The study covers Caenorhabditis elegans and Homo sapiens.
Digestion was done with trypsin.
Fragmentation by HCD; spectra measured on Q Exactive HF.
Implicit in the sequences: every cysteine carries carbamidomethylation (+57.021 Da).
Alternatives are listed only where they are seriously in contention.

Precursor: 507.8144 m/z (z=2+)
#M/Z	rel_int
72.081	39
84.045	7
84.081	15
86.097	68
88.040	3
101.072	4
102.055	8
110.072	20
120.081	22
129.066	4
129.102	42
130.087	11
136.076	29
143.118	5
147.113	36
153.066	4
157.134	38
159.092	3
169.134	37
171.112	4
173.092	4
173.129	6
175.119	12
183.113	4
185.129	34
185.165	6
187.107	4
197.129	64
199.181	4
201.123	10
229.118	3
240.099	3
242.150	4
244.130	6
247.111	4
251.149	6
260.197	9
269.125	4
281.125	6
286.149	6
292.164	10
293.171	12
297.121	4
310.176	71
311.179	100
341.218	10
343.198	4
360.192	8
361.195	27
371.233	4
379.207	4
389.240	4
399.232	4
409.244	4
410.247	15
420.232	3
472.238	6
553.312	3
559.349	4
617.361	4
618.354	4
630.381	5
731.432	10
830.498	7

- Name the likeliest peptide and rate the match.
  ALVTAAVEIK
Probability correct: 99%

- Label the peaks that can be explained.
    86.10 imm L/I
  129.10 y(1)-H2O
  72.08 imm V
  157.13 a(2)
  147.11 y(1)
  185.13 b(2)
  84.08 imm K-NH3
  130.09 y(1)-NH3
  731.43 y(7)
  260.20 y(2)
  102.06 imm E
  84.05 imm E-H2O
  830.50 y(8)
  244.13 int(TAA)
  630.38 y(6)
  371.23 y(3)-H2O
  559.35 y(5)
  343.20 int(VTAA)
  389.24 y(3)
  242.15 int(AAV)

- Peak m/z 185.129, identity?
  m/z 185.129, ion b(2), the first 2 residues (AL), charge 1+.

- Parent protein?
  Acetyl-CoA C-acetyltransferase (CELE_T02G5.7, Q22101, Caenorhabditis elegans), residues 96 to 105.

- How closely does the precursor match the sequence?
  The calculated m/z equals 507.8133; accordingly, the error equals +2.1 ppm.